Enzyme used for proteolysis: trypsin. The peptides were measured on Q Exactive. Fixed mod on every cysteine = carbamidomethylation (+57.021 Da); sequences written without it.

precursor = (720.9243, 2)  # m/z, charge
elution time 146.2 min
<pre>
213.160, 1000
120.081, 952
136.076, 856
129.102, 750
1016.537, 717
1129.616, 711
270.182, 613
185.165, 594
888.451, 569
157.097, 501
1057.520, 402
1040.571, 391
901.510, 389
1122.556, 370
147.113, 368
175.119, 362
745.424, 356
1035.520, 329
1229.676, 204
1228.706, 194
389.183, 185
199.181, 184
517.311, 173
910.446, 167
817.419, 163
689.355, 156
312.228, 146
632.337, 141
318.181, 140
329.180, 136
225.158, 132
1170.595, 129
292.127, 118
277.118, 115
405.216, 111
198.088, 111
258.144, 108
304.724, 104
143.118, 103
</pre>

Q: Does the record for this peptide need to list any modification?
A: Nope.

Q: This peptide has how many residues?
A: 13 amino acid residues.

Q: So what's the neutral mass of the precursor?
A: Mass (neutral) 1439.834 Da, computed as (m/z − 1.00728) × 2.

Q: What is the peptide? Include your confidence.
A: VLVLDGVIQVTER
Reliability: very strong, 99%
Next best: none found

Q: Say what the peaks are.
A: y1+ 175.119; y5+ 632.337; y6+ 745.424; y8+ 901.510; y9+ 1016.537; y10+ 1129.616; b2+ 213.160; b3+ 312.228; a2+ 185.165; internal GVI 270.182; internal QVT 329.180

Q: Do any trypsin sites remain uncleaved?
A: Missed sites: 0.

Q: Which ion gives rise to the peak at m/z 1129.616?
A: You are looking at y10+ at m/z 1129.616, which corresponds to the last 10 residues (LDGVIQVTER), charge 1+.

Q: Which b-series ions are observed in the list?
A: b2 and b3.

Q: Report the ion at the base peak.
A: You are looking at b2+ at m/z 213.160, which corresponds to the first 2 residues (VL), charge 1+.